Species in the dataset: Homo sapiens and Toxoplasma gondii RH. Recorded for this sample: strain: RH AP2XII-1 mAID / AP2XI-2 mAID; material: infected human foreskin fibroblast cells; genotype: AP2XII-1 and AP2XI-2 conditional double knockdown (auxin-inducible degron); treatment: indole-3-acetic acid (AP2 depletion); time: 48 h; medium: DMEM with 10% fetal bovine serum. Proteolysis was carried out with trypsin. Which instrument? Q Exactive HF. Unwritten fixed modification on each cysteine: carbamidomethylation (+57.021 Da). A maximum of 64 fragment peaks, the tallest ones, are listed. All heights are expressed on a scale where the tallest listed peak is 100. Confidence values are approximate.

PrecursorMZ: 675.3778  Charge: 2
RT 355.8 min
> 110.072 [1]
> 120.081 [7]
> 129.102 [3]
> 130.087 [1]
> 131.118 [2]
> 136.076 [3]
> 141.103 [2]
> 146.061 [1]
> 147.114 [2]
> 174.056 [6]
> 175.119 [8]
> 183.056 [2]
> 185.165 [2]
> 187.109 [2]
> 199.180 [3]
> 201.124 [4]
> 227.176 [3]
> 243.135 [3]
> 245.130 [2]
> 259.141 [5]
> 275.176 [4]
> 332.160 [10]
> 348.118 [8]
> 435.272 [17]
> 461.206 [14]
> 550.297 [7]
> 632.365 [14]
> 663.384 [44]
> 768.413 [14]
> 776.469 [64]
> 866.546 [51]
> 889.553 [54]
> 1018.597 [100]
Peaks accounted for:
175.12  y1
889.55  y7
1018.60  y8
201.12  b2
332.16  b3
461.21  b4
245.13  internal IM
Top candidate: SIMEM(+15.99)LRLKGR
Est. probability: 80%
Runners-up: anything else, 20%